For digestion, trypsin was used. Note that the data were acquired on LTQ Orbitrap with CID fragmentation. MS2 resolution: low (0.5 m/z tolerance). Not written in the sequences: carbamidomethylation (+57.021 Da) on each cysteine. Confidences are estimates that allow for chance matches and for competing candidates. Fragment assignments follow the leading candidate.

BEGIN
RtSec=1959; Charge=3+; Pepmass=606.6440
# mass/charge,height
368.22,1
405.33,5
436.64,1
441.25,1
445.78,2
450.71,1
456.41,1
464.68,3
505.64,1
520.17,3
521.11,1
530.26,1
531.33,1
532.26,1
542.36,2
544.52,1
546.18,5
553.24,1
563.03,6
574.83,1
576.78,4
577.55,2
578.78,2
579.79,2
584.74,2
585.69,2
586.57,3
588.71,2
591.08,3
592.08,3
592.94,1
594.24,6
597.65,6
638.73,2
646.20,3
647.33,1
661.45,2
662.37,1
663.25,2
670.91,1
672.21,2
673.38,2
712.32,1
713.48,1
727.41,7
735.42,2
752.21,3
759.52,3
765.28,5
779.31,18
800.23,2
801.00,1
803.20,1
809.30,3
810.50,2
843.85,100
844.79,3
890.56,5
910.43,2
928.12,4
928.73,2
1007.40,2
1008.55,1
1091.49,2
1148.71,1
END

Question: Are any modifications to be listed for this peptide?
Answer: No, none to report.

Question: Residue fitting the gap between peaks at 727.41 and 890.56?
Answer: The gap comes to 163.15. The residue that fits is tyrosine (Y), residue mass 163.06.

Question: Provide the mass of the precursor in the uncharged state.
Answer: In daltons, 1816.910, from (m/z − 1.00728) × 3.

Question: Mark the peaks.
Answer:
b3: 405.33
b7^2+: 464.68
b8^2+: 546.18
b10^2+: 638.73
y7: 727.41
b6: 765.28
b13^2+: 779.31
b14^2+: 843.85
y8: 890.56

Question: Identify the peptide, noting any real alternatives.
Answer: {"KIYECAYYGKPALEI": "99%"}

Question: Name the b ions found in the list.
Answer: b3, b6, b7, b8, b10, b13 and b14.

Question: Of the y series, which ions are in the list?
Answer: y7 and y8.